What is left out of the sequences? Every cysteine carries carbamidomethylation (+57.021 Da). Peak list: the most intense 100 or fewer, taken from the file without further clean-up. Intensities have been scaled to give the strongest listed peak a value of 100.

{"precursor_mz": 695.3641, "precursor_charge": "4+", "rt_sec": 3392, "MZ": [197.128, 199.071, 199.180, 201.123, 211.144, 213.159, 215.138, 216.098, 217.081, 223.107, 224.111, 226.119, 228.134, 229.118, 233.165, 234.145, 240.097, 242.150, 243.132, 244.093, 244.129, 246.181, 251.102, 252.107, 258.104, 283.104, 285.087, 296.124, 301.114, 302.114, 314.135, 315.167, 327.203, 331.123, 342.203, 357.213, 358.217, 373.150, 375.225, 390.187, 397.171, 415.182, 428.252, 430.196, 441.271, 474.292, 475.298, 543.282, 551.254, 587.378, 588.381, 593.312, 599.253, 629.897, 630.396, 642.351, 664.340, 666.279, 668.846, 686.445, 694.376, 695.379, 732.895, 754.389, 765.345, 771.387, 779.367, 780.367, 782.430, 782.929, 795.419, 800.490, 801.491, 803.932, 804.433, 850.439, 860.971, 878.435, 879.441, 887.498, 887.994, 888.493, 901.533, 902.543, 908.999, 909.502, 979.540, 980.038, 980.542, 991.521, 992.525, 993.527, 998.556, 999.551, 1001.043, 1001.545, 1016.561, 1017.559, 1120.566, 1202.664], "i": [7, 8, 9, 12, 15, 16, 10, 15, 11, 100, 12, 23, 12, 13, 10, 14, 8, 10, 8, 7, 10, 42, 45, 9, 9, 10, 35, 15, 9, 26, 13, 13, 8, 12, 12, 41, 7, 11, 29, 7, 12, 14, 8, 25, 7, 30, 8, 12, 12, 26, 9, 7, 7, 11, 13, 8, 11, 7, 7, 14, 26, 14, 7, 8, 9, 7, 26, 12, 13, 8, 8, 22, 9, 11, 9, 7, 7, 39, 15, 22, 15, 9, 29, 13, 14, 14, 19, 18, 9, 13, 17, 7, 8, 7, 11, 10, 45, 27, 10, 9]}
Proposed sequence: unassigned
Observed mass: 2777.427 Da

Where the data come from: Cleaved with trypsin. Fragmented using HCD.